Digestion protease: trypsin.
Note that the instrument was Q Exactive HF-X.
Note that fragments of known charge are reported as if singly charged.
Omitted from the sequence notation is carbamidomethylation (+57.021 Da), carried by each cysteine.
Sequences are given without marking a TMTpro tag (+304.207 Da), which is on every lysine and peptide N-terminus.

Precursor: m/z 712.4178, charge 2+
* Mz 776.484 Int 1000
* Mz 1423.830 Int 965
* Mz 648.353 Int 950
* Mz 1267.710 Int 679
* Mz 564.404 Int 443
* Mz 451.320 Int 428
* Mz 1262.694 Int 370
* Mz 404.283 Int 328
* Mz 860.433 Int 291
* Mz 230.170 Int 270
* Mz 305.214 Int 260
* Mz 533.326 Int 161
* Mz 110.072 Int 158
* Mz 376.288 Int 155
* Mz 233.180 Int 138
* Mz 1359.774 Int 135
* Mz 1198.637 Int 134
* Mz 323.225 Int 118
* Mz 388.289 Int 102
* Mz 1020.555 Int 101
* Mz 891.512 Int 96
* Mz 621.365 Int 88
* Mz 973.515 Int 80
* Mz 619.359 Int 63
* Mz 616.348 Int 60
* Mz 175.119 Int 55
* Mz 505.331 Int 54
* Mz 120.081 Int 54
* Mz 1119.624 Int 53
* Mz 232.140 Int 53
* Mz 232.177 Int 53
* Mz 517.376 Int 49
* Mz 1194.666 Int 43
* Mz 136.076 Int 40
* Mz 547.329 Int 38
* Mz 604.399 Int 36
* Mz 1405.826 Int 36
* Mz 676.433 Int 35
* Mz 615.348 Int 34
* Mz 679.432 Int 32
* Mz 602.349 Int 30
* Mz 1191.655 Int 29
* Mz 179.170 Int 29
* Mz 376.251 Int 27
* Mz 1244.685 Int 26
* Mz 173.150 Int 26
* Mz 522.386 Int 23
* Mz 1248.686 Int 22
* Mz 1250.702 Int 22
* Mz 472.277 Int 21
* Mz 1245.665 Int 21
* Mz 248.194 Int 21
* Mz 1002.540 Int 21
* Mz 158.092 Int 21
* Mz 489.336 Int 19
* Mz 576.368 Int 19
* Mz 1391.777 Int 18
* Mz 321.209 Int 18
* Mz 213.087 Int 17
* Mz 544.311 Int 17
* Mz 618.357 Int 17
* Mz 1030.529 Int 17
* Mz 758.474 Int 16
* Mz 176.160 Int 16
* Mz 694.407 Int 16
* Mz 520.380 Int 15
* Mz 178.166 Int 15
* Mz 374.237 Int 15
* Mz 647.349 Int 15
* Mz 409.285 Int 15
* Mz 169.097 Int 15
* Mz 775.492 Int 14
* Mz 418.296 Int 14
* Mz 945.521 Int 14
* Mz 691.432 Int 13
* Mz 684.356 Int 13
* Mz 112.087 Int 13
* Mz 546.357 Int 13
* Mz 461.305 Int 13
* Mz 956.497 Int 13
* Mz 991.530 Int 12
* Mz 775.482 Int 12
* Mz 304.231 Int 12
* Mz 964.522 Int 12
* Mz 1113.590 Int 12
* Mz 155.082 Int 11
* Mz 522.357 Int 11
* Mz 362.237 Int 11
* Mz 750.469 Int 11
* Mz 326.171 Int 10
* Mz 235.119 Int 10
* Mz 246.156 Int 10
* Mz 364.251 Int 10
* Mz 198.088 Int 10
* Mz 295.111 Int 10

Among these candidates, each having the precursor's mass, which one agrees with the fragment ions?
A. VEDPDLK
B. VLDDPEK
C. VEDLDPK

VEDPDLK (A). How many b and y ions match? 11 for A, 5 for B and 8 for C.

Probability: 0.99
Interpreted peaks: 776.484 is y4, 1423.830 is p, 648.353 is b3, 564.404 is y2, 451.320 is y1, 404.283 is b1, 860.433 is b5, 305.214 is tag ion, 533.326 is b2, 376.288 is a1, 1020.555 is y6, 891.512 is y5, 973.515 is b6, 505.331 is a2, 679.432 is y3, 1002.540 is y6-H2O, 213.087 is internal DP, 758.474 is y4-H2O, 945.521 is a6, 326.171 is internal PDL